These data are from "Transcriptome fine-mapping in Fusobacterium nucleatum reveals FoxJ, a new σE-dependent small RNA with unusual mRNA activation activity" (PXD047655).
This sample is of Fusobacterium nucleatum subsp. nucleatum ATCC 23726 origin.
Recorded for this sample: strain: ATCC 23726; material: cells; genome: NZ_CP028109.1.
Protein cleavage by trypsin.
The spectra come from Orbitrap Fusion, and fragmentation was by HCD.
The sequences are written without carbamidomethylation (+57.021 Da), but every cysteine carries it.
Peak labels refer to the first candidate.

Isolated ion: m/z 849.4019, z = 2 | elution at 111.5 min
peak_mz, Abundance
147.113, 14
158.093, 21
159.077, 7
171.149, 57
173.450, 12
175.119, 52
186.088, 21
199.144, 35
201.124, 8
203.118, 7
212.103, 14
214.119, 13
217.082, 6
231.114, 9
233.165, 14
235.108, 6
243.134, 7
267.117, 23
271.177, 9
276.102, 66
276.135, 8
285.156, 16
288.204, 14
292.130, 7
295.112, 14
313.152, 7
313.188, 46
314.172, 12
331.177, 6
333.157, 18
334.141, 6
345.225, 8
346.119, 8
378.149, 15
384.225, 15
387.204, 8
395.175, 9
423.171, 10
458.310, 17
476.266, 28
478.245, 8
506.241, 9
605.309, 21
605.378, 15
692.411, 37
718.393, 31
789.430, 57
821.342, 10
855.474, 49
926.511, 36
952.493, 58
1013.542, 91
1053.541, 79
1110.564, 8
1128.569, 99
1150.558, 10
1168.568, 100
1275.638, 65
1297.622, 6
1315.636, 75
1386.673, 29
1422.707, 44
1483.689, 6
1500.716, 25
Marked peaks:
158.093 y1-NH3
175.119 y1
212.103 b3-CH4SO
271.177 y2-NH3
276.102 b3
288.204 y2
292.130 int. SFG
395.175 a4
423.171 b4
458.310 y4
506.241 b5-CH4SO
605.378 y5
692.411 y6
855.474 y7
926.511 y8
1013.542 y9
1110.564 y10-H2O
1128.569 y10
1275.638 y11
1422.707 y12
Likeliest peptide: GAM[Oxidation]FFDSAYSFGIIR
Confidence: confident, 99%
Not ruled out: n/a
Elemental formula: C79H112N18O22S
Theoretical neutral mass: 1696.7919 Da
Error: -1.6 ppm
Matched intensity: 41%
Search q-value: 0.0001
Protein match: 3-oxoacid CoA-transferase, B subunit (dxnH2, D5RCS1)
Protein's organism: Fusobacterium nucleatum
Order not fixed by the main ion series: G1-M3, G12-I13
Likely co-fragmented peptide: VVNAFDTYALEMAVR (2+, m/z 849.93): b2 199.144, b3 313.188, y3 345.225, b4 384.225, y4 476.266, y5 605.309, y6 718.393, y7 789.430, y8 952.493, y9 1053.541, y10 1168.568, y11 1315.636, y12 1386.673, y13 1500.716